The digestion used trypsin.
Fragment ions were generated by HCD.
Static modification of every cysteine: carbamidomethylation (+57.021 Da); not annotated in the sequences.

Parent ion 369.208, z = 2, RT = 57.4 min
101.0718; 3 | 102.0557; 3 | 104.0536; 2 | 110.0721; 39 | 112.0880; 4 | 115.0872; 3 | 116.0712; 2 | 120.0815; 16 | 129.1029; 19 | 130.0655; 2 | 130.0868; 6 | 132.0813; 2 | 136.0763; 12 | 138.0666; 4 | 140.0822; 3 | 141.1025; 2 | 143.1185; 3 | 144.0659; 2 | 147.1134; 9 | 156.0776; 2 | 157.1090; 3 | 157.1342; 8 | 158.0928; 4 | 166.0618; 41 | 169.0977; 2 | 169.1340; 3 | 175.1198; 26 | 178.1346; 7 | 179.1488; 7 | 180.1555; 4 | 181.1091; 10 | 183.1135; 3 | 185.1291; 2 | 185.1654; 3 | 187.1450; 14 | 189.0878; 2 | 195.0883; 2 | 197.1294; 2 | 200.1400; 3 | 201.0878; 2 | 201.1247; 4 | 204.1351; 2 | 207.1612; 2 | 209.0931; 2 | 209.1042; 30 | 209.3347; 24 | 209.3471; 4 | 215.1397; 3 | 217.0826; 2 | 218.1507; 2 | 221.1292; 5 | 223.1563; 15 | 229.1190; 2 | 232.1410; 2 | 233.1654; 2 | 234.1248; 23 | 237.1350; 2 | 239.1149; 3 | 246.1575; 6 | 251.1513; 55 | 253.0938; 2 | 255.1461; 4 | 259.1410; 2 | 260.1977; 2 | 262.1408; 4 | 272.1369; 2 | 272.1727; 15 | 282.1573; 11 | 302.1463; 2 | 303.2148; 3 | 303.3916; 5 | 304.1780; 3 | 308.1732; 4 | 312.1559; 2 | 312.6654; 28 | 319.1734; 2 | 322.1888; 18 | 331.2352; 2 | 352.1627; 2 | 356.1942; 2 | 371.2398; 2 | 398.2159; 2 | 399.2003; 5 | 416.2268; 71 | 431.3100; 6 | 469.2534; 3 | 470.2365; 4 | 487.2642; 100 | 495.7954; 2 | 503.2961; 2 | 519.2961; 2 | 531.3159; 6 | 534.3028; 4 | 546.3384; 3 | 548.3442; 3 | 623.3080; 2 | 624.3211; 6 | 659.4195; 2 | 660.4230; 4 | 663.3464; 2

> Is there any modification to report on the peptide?
Nope.

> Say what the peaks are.
y1 +R 175.1198; y2 +G 232.1410; y3 +S 319.1734; y4 +P 416.2268; y5 +A 487.2642; y6 +H 624.3211; y6²⁺ 312.6654; b2 +IH 251.1513; b3 +A 322.1888; y1-H2O 157.1090; y1-NH3 158.0928; y3-NH3 302.1463; y4-H2O 398.2159; y4-NH3 399.2003; y5-H2O 469.2534; y5-NH3 470.2365; b3-H2O 304.1780; a2 223.1563; internal-AP-CO 141.1025; internal-AP 169.0977; internal-HA-CO 181.1091; internal-HA 209.1042; imm(H) 110.0721; imm(R-NH3) 112.0880

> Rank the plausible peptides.
IHAPSGR - high

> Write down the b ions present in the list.
b2 and b3.

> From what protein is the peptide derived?
GTP:AMP phosphotransferase, mitochondrial (Ak3, Q9VGU6), residues 128 to 134.

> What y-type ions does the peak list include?
y1, y2, y3, y4, y5 and y6.